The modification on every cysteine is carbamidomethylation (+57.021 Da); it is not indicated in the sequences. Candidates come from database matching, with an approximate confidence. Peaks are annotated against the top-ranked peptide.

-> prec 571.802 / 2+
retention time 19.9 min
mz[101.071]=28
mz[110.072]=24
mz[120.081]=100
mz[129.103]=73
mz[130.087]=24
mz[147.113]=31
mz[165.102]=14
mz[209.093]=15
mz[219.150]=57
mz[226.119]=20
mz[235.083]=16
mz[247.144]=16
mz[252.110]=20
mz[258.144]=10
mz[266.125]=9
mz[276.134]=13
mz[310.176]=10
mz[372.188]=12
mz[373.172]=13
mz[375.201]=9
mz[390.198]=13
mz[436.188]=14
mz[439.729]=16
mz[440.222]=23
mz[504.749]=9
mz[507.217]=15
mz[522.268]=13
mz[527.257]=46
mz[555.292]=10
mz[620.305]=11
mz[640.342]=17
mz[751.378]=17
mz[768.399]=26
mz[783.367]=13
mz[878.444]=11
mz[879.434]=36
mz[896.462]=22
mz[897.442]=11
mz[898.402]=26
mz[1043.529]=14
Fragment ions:
147.113: y1+ +K
390.198: y3+ +QD
527.257: y4+ +H
640.342: y5+ +I
768.399: y6+ +Q
896.462: y7+ +Q
1043.529: y8+ +F
522.268: y8++
247.144: b2+ +VF
375.201: b3+ +Q
129.103: y1-H2O+
130.087: y1-NH3+
372.188: y3-H2O+
373.172: y3-NH3+
751.378: y6-NH3+
878.444: y7-H2O+
879.434: y7-NH3+
439.729: y7-H2O++
440.222: y7-NH3++
219.150: a2+
266.125: int HQ
276.134: int FQ
101.071: imm Q
110.072: imm H
120.081: imm F
Best candidate: VFQQIHQDK
How sure: 0.99
Chemical formula: C51H79N15O15; Monoisotopic mass: 1141.5880 Da; Bonds covered: 7 of 8; Protein: Probable cytosol aminopeptidase (pepA, A0AAP7TC51); Protein positions: 92-100; Protein's organism: Bacillus amyloliquefaciens; Observed mass: 1141.589 Da; Order not shown by the fragments: Q7-D8

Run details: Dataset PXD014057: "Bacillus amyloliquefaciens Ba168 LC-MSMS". The sample was taken from Bacillus amyloliquefaciens. Sample conditions: strain: Ba168 (CGMCC 6462); material: culture supernatant proteins; medium: inorganic nitrogen medium (glucose, ammonium sulfate); time: 72 h; extract: ammonium sulfate precipitate, tryptic digest. Proteolysis was carried out with trypsin. The measurements were made on Q Exactive.